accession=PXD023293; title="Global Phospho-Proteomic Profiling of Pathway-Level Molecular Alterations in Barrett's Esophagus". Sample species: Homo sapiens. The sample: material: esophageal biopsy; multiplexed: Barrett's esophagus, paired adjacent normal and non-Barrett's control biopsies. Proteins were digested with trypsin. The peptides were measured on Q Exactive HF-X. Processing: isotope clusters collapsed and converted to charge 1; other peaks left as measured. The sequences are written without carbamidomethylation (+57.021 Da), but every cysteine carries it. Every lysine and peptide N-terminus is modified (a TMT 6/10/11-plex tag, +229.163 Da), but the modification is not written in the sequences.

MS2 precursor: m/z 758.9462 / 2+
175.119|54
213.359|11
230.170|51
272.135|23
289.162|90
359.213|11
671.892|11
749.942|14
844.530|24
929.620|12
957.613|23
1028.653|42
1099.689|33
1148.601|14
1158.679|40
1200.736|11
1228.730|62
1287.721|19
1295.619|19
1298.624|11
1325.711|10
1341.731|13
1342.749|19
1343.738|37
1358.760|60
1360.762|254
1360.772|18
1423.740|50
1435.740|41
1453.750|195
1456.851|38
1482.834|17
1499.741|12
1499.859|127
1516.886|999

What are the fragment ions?
  175.119 y1 +R
  289.162 y2 +N
  1158.679 y8
  359.213 b1 +E
  844.530 b3 +KQ
  957.613 b4 +L
  1028.653 b5 +A
  1099.689 b6 +A
  1228.730 b7 +E
  671.892 b8++ +N
  272.135 y2-NH3
  929.620 a4
  1200.736 a7
  749.942 prec-H2O++
  1516.886 prec
  230.170 cleaved tag

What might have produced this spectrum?
EKQLAAENR - 99%